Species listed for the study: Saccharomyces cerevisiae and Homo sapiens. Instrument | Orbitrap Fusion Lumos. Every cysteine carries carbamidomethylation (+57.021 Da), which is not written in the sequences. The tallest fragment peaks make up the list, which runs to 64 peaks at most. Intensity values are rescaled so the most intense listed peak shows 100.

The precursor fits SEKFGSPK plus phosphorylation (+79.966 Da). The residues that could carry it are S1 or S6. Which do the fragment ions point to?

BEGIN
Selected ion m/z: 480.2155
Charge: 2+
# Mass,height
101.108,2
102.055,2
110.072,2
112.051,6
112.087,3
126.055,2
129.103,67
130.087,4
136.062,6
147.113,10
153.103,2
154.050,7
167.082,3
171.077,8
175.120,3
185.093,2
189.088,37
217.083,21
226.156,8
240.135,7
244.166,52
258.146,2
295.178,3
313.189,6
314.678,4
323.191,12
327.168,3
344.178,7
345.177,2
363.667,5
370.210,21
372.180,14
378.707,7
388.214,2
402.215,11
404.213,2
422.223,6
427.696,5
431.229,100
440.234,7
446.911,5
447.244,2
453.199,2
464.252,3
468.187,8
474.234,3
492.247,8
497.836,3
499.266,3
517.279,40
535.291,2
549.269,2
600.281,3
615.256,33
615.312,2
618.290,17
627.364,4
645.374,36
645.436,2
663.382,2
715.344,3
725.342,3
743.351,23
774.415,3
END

The site is S6: SEKFGS(+79.97)PK. The modification must be on S6, not on S1, to fit b2 at 217.083, y5 at 615.256 and y6 at 743.351.

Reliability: firm
Peaks accounted for: y1 +K (147.113); y2 +P (244.166); y4 +GS(+79.97) (468.187); y5 +F (615.256); y6 +K (743.351); y6++ (372.180); b2 +SE (217.083); b3 +K (345.177); b4 +F (492.247); b5 +G (549.269); y1-H2O (129.103); y1-NH3 (130.087); y2-H2O (226.156); y3-H3PO4 (313.189); y4-H3PO4 (370.210); y5-H3PO4 (517.279); y6-H3PO4 (645.374); y6-H2O (725.342); y6-H3PO4++ (323.191); y6-NH3++ (363.667); y7-H3PO4 (774.415); y7-H2O++ (427.696); b3-H2O (327.168); b4-H2O (474.234); b6-H3PO4 (618.290); b7-H3PO4 (715.344); a2 (189.088); a4 (464.252); prec-H3PO4++ (431.229); EK-H2O internal (240.135); EK internal (258.146); immonium K (101.108); immonium E (102.055)